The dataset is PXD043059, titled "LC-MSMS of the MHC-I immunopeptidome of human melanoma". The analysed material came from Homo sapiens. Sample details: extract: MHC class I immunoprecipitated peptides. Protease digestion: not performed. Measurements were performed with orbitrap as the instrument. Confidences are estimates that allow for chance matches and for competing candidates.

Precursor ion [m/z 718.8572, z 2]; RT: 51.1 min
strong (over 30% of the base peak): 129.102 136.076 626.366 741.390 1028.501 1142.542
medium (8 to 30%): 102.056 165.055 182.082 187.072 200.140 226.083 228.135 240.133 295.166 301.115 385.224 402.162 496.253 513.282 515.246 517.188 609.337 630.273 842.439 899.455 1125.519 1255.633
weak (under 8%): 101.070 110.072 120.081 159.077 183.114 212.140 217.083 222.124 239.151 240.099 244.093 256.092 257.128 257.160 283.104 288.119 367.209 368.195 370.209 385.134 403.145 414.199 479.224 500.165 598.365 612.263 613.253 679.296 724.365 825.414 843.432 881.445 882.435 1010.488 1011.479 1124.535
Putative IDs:
* KQQQIDTGENLY - firm
PTMs: none | Error: +3.8 ppm | Matched intensity: 83% | From protein: Zinc finger protein 267 (ZNF267, Q14586) | Order not shown by the fragments: K1-Q2
Peak labels:
* 182.082 = y1
* 295.166 = y2
* 257.160 = b2
* 385.224 = b3
* 513.282 = b4
* 626.366 = b5
* 741.390 = b6
* 842.439 = b7
* 899.455 = b8
* 1028.501 = b9
* 1142.542 = b10
* 1255.633 = b11
* 679.296 = y6-NH3
* 239.151 = b2-H2O
* 240.133 = b2-NH3
* 367.209 = b3-H2O
* 368.195 = b3-NH3
* 496.253 = b4-NH3
* 609.337 = b5-NH3
* 724.365 = b6-NH3
* 825.414 = b7-NH3
* 881.445 = b8-H2O
* 882.435 = b8-NH3
* 1010.488 = b9-H2O
* 1011.479 = b9-NH3
* 1124.535 = b10-H2O
* 1125.519 = b10-NH3
* 598.365 = a5
* 159.077 = TG internal
* 187.072 = GE internal
* 200.140 = NL-CO internal
* 217.083 = DT internal
* 226.083 = EN-H2O internal
* 228.135 = NL internal
* 244.093 = EN internal
* 283.104 = GEN-H2O internal
* 288.119 = TGE internal
* 301.115 = GEN internal
* 370.209 = QQI internal
* 402.162 = TGEN internal
* 403.145 = DTGE internal
* 414.199 = GENL internal
* 101.070 = immonium Q
* 102.056 = immonium E
* 136.076 = immonium Y